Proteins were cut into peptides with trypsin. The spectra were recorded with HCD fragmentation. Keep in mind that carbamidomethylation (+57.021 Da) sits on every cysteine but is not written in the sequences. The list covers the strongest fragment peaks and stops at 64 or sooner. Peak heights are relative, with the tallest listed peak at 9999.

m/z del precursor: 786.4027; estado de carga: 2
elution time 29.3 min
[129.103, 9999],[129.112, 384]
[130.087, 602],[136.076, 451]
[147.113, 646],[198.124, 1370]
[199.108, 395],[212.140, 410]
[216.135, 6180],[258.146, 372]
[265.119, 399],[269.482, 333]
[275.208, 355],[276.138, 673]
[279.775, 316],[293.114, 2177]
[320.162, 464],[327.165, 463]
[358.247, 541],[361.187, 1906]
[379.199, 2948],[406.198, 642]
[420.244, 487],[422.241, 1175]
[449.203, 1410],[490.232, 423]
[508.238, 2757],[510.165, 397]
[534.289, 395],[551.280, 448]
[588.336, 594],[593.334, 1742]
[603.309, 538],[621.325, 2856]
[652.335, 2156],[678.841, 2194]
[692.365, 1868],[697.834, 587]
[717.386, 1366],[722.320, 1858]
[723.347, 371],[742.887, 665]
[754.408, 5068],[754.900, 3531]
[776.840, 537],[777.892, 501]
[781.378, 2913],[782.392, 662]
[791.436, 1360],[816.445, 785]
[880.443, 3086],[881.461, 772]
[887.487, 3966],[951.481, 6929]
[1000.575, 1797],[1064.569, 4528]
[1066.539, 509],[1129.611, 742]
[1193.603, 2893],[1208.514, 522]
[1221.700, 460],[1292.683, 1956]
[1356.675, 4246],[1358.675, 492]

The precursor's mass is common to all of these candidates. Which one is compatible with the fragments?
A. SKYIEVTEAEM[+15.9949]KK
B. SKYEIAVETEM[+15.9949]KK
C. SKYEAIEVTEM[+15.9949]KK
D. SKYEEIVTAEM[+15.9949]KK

The answer is SKYEIAVETEM[+15.9949]KK, option B. Matched b and y ions per candidate: 12 for A, 19 for B, 15 for C and 12 for D.

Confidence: 0.99
Matched peaks:
y1-H2O	129.103
y8	951.481
b2	216.135
precursor-CH4SO²⁺	754.408
y9	1064.569
y11	1356.675
y8-CH4SO	887.487
y7	880.443
b3	379.199
y6	781.378
y10	1193.603
b5	621.325
b4	508.238
y11²⁺	678.841
int YE	293.114
y5	652.335
y11-CH4SO	1292.683
b3-H2O	361.187
b6	692.365
y9-CH4SO	1000.575
a5	593.334
b2-H2O	198.124
b7	791.436
y3	422.241
y7-CH4SO	816.445
y10-CH4SO	1129.611
int M[+15.9949]K	276.138
y12²⁺	742.887
y1	147.113
int YEI	406.198
y1-NH3	130.087
y5-CH4SO	588.336
y3-CH4SO	358.247
b5-H2O	603.309
precursor-NH3²⁺	777.892
immonium Y	136.076
y4	551.280
b4-H2O	490.232
int YE-CO	265.119
int KYEI	534.289
b2-NH3	199.108
y2	275.208